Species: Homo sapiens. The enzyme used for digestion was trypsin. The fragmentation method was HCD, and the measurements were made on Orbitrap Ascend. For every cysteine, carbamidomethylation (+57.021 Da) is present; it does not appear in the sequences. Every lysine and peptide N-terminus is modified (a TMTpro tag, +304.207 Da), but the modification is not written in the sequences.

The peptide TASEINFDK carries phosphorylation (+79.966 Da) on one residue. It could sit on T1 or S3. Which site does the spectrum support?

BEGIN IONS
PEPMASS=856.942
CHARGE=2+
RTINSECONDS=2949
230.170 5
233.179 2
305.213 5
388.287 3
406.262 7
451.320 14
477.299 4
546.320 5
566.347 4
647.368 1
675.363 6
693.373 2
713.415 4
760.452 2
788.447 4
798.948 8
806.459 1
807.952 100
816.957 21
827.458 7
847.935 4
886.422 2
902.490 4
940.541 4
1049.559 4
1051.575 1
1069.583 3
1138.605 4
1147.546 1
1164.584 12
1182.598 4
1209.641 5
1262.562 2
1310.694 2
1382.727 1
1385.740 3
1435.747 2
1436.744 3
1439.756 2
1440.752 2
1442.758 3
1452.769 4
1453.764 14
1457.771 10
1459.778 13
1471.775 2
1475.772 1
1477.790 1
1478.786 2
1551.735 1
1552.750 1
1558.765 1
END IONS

What is seen for b1 at 406.262 and b2 at 477.299 fits S3 and does not fit T1. It is on S3, making the peptide TAS(+79.97)EINFDK.

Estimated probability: 99%
Fragment annotation:
mz,ion
807.952,precursor-98^2+
451.320,y1
1164.584,b8-98
827.458,y4
406.262,b1
675.363,b4-98
1209.641,y8-98
305.213,tag ion
546.320,b3-98
566.347,y2
477.299,b2
902.490,b6-98
1138.605,y7-98
847.935,precursor-18^2+
713.415,y3
788.447,b5-98
940.541,y5
1049.559,b7-98
1069.583,y6
1262.562,b8
886.422,b5
1051.575,y6-18